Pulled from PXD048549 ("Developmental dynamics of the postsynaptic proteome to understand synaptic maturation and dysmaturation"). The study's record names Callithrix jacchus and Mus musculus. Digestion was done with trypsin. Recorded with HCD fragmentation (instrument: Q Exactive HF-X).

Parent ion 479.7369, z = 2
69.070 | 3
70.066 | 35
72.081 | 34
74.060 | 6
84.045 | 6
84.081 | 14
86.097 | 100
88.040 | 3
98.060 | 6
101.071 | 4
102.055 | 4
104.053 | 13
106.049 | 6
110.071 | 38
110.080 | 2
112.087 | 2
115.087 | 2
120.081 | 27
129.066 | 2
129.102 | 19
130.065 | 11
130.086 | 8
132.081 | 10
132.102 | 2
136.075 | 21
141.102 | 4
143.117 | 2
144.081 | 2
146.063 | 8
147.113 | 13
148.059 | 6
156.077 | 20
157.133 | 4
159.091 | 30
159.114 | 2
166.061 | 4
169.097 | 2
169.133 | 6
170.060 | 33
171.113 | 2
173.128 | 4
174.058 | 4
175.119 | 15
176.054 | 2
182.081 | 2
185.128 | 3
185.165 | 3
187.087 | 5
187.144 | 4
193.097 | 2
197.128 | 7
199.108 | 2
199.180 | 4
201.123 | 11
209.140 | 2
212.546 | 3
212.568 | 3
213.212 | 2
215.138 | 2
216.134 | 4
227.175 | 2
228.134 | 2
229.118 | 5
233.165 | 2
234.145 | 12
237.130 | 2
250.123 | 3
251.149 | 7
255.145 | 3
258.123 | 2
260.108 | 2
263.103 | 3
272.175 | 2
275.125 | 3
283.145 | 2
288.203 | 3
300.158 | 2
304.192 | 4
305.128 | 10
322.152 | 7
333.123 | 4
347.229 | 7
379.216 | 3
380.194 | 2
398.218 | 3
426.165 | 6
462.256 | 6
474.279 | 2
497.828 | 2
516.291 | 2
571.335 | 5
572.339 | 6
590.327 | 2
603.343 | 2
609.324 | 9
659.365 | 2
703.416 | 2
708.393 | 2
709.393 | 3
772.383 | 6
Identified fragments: 147.11 [y1] | 234.15 [y2] | 347.23 [y3] | 462.26 [y4] | 609.32 [y5] | 772.38 [y6] | 129.10 [y1-H2O] | 130.09 [y1-NH3] | 216.13 [y2-H2O] | 322.15 [a2] | 426.17 [YFD internal] | 84.08 [immonium K-NH3] | 86.10 [immonium L/I] | 88.04 [immonium D] | 120.08 [immonium F] | 136.08 [immonium Y] | 159.09 [immonium W]
Sequences that fit:
  WYFDLSK (99%)
Molecular formula: C48H63N9O12
Calculated mass: 957.4596 Da
Explained intensity: 38%
Bond coverage: 6 of 6